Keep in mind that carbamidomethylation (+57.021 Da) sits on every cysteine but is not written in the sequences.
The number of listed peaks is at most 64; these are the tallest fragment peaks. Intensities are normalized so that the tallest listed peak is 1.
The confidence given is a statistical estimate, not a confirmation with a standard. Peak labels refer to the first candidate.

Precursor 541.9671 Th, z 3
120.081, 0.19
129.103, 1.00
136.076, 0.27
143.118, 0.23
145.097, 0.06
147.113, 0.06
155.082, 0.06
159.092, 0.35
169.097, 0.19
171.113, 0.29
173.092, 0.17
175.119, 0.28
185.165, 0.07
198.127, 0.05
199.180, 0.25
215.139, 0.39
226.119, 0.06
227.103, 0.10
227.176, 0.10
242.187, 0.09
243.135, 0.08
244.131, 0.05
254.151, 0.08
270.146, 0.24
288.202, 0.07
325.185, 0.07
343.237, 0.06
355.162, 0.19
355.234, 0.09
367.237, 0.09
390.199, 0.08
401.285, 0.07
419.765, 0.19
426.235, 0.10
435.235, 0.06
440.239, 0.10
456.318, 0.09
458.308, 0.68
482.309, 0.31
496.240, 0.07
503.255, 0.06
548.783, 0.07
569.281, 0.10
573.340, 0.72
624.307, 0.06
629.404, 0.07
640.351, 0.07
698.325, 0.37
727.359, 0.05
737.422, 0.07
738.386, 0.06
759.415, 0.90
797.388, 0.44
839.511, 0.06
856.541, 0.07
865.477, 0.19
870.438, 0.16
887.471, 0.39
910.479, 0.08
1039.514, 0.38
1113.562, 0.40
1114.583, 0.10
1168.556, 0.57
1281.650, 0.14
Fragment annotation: y1 +R (175.119); y2 +I (288.202); y3 +L (401.285); y4 +G (458.308); y5 +D (573.340); y6 +W (759.415); y7 +Q (887.471); y9 +PE (1113.562); b2 +IK (242.187); b7 (737.422); b8 +Q (865.477); y7-NH3 (870.438); y7-H2O 2+ (435.235); y9-NH3 2+ (548.783); int. PAT (270.146); int. PEQ (355.162); int. PATPE (496.240); imm. W (159.092)
Putative peptide: IKPATPEQWDGLIR 99%
Modifications: none
Elemental formula: C74H118N20O21
Monoisotopic mass: 1622.8780 Da
Precursor error: +0.9 ppm
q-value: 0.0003
Protein match: LOW QUALITY PROTEIN: calcium-independent phospholipase A2-gamma-like (LOC113506517, A0A7E5WWC5)
Position in protein: 31-44
Species: Trichoplusia ni
Neutral mass: 1622.879 Da

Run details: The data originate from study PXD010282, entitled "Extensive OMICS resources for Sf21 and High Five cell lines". Species listed for the study: Spodoptera frugiperda and Trichoplusia ni. Protease: trypsin. Multiply charged fragments may be listed at their singly charged m/z, since the data were charge-deconvoluted.